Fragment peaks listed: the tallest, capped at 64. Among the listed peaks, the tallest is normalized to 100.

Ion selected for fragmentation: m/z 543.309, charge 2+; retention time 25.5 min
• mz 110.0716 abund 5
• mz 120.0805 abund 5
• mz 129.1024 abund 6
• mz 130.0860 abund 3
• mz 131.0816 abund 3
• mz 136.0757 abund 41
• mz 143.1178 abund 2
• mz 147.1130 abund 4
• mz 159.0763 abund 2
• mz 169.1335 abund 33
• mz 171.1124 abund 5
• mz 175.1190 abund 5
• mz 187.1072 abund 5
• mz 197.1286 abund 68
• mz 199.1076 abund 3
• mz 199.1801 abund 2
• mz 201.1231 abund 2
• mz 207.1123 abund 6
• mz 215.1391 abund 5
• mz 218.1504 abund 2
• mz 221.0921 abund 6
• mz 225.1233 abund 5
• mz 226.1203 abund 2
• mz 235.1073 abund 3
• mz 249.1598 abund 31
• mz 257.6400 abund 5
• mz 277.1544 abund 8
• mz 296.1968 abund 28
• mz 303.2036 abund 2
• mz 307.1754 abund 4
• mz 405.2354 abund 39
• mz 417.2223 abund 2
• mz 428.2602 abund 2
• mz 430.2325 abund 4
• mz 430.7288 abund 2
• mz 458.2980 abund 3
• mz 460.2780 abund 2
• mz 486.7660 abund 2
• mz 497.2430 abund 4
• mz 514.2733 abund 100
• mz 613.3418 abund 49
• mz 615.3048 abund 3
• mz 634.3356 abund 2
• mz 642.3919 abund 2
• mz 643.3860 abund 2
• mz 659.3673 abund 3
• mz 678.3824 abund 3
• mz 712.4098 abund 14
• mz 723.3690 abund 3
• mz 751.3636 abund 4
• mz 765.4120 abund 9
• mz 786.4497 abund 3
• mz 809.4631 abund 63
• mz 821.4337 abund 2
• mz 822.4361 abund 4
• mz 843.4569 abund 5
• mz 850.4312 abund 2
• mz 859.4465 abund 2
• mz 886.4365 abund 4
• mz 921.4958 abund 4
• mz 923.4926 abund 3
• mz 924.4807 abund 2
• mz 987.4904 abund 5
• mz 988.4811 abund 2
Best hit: LYPVVPGNAR (confidence 99%)
Mods: none
Elemental formula: C50H80N14O13
Backbone bonds with an ion: 7 of 9
Observed mass: 1084.603 Da
Order not fixed by the main ion series: G7-A9
Annotated peaks:
• mz 110.0716 abund 5 ?
• mz 120.0805 abund 5 ?
• mz 129.1024 abund 6 ?
• mz 130.0860 abund 3 ?
• mz 131.0816 abund 3 ?
• mz 136.0757 abund 41 imm. Y
• mz 143.1178 abund 2 ?
• mz 147.1130 abund 4 ?
• mz 159.0763 abund 2 ?
• mz 169.1335 abund 33 int PV-28
• mz 171.1124 abund 5 ?
• mz 175.1190 abund 5 y1
• mz 187.1072 abund 5 ?
• mz 197.1286 abund 68 int PV
• mz 199.1076 abund 3 ?
• mz 199.1801 abund 2 ?
• mz 201.1231 abund 2 ?
• mz 207.1123 abund 6 ?
• mz 215.1391 abund 5 ?
• mz 218.1504 abund 2 ?
• mz 221.0921 abund 6 ?
• mz 225.1233 abund 5 ?
• mz 226.1203 abund 2 ?
• mz 235.1073 abund 3 ?
• mz 249.1598 abund 31 a2
• mz 257.6400 abund 5 y5^2
• mz 277.1544 abund 8 b2
• mz 296.1968 abund 28 int PVV
• mz 303.2036 abund 2 ?
• mz 307.1754 abund 4 y6^2
• mz 405.2354 abund 39 y8^2
• mz 417.2223 abund 2 y4
• mz 428.2602 abund 2 ?
• mz 430.2325 abund 4 ?
• mz 430.7288 abund 2 ?
• mz 458.2980 abund 3 ?
• mz 460.2780 abund 2 ?
• mz 486.7660 abund 2 y9^2
• mz 497.2430 abund 4 y5-17
• mz 514.2733 abund 100 y5
• mz 613.3418 abund 49 y6
• mz 615.3048 abund 3 ?
• mz 634.3356 abund 2 ?
• mz 642.3919 abund 2 ?
• mz 643.3860 abund 2 ?
• mz 659.3673 abund 3 ?
• mz 678.3824 abund 3 ?
• mz 712.4098 abund 14 y7
• mz 723.3690 abund 3 ?
• mz 751.3636 abund 4 ?
• mz 765.4120 abund 9 ?
• mz 786.4497 abund 3 ?
• mz 809.4631 abund 63 y8
• mz 821.4337 abund 2 ?
• mz 822.4361 abund 4 ?
• mz 843.4569 abund 5 ?
• mz 850.4312 abund 2 ?
• mz 859.4465 abund 2 ?
• mz 886.4365 abund 4 ?
• mz 921.4958 abund 4 ?
• mz 923.4926 abund 3 ?
• mz 924.4807 abund 2 ?
• mz 987.4904 abund 5 ?
• mz 988.4811 abund 2 ?

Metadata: The sample derives from Scophthalmus maximus. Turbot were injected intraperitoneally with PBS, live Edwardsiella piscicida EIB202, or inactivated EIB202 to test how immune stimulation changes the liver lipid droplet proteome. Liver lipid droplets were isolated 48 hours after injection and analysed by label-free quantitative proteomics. Sample conditions: material: liver lipid droplets; time: 48 hours post-injection; treatment: PBS injection (control). Protein cleavage by trypsin. These are HCD spectra acquired on Q Exactive HF.